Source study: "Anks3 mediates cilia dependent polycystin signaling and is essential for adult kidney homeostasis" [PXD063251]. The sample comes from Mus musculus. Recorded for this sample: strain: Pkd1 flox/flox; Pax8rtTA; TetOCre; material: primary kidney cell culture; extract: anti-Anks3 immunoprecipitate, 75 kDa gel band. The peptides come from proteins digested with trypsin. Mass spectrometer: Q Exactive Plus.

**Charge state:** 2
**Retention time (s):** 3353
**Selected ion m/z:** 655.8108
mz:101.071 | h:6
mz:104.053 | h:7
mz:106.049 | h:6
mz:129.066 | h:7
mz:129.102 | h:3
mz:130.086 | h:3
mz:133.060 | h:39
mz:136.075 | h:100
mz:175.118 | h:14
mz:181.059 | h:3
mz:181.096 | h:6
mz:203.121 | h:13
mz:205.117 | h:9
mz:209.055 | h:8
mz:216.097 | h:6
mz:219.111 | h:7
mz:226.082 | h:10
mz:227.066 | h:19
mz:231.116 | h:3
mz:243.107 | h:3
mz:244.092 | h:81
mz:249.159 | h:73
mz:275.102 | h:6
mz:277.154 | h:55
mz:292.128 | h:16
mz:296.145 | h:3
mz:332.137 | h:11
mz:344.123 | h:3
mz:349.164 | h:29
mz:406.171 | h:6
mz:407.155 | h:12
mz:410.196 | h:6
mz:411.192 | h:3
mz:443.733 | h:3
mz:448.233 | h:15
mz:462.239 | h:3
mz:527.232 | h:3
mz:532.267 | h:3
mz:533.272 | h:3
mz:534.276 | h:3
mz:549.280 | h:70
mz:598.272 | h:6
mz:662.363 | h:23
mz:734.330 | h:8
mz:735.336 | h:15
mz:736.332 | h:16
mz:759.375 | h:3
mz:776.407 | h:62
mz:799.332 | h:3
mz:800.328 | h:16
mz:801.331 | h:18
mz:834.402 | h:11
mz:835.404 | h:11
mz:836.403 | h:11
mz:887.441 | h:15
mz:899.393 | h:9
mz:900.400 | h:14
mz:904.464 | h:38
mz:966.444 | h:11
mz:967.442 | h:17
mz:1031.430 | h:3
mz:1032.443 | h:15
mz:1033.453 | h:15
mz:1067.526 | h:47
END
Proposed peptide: DQYQNITVC[+71.0371]R
Estimated confidence: 90%
Molecular formula: C54H87N17O19S; Monoisotopic mass: 1309.6085 Da; Precursor error: -1.1 ppm; Intensity explained: 55%; Bond coverage: 8 of 9; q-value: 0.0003; Source protein: X-ray repair cross-complementing protein 5 (Xrcc5, P27641); Organism: Mus musculus; Order not fixed by the main ion series: D1-Q2
Annotated peaks: 175.118 y1 +R; 349.164 y2 +C[+71.0371]; 448.233 y3 +V; 549.280 y4 +T; 662.363 y5 +I; 776.407 y6 +N; 904.464 y7 +Q; 1067.526 y8 +Y; 244.092 b2 +DQ; 407.155 b3 +Y; 332.137 y2-NH3; 759.375 y6-NH3; 887.441 y7-NH3; 443.733 y7-H2O++; 226.082 b2-H2O; 227.066 b2-NH3; 216.097 a2; 243.107 internal QN; 292.128 internal QY; 406.171 internal YQN; 101.071 Imm-Q; 136.075 Imm-Y